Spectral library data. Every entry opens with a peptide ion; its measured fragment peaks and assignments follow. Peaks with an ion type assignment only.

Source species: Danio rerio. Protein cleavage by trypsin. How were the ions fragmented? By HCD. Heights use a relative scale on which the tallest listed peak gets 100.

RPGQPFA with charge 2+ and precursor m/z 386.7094
683.363   3.5 <b6>
655.370   7.7 <a6>
536.296   1.2 <b5>
439.242   100.0 <b4>
422.216   5.0 <b4-17>
421.232   1.2 <b4-18>
411.247   15.9 <a4>
334.177   5.7 <y3>
311.184   4.1 <b3>
293.173   1.1 <b3-18>
268.651   4.8 <b5^2>
260.138   2.0 <b5-17^2>
254.162   8.4 <b2>
245.129   4.6 <PF internal>
237.123   2.3 <y2>
220.125   8.0 <b4^2>
217.134   20.8 <PF-28 internal>
211.612   1.1 <b4-17^2>
186.088   1.2 <GQ internal>
158.093   1.5 <GQ-28 internal>
120.081   5.8 <immonium F>
112.087   1.4 <immonium R-17>
101.071   2.9 <immonium Q>
90.055   7.6 <y1>
84.045   8.1 <immonium Q-17>
P(correct): 0.95